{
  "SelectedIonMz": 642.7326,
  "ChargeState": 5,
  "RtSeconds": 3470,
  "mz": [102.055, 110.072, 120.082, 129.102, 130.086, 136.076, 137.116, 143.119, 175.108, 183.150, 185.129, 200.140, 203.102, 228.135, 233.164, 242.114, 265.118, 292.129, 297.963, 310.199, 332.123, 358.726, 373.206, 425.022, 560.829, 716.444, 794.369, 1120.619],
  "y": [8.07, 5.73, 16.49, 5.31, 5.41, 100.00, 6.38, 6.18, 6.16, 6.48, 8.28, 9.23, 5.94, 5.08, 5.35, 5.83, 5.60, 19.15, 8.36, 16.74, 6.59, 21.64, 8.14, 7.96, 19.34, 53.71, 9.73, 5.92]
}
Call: TTGIVM(+15.99)DSGDGVTHTVPIYEGYALPHAILR(+10.01) [low, 60%] / other [low, 40%]
Fragment assignments: 102.055 imm(E), 110.072 imm(H), 136.076 imm(Y), 175.108 a2, 185.129 y1, 203.102 b2, 242.114 b3-H2O, 292.129 internal GYA, 310.199 y5^2, 358.726 y6^2, 373.206 b4, 560.829 y10^2, 716.444 y6, 794.369 b16^2

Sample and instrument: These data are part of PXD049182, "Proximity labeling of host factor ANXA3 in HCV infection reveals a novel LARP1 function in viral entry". SILAC-labeled Huh7.5 cells, biotin labeling, streptavidin pull-down of mixed light/heavy lysates, SDS-PAGE and in-gel trypsin digestion; nanoAcquity C18 60 min gradient, Q Exactive DDA top15 HCD. The proteins underwent trypsin digestion. Spectra were recorded on Q Exactive using HCD fragmentation.